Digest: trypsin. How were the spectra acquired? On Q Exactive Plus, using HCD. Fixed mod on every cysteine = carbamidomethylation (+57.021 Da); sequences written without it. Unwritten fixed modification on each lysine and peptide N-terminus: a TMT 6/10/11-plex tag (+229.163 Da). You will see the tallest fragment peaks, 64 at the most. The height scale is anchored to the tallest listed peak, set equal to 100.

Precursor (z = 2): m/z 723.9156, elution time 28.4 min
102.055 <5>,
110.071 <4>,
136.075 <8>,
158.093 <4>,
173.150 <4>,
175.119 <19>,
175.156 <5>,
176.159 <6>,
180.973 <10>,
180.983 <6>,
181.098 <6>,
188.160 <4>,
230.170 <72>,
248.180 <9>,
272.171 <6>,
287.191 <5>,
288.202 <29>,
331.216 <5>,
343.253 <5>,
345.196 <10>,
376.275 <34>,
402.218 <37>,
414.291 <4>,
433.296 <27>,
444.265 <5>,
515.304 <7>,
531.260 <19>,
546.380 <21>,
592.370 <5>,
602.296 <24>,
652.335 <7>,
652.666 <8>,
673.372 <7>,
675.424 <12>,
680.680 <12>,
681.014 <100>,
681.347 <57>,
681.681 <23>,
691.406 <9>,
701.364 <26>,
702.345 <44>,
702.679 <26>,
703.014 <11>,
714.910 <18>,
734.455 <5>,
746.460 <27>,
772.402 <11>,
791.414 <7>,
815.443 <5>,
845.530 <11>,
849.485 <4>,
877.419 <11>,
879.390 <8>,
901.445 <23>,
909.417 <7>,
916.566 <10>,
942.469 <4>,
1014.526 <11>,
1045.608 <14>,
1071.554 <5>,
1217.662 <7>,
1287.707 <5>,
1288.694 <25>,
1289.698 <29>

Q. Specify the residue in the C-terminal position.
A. K, lysine.

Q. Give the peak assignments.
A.
  376.275 y1
  433.296 y2
  546.380 y3
  675.424 y4
  746.460 y5
  845.530 y6
  916.566 y7
  1045.608 y8
  287.191 b1
  402.218 b2
  531.260 b3
  602.296 b4
  701.364 b5
  772.402 b6
  901.445 b7
  1014.526 b8
  1071.554 b9
  673.372 a5
  714.910 precursor-H2O++
  102.055 immonium E
  230.170 intact tag

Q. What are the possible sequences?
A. GDEAVAELGK
ID confidence: 99%

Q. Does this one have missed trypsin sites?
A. Zero missed sites.

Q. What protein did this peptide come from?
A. Endonuclease MutS2 (mutS2, A0A6P1ZJC9), residues 722 to 731.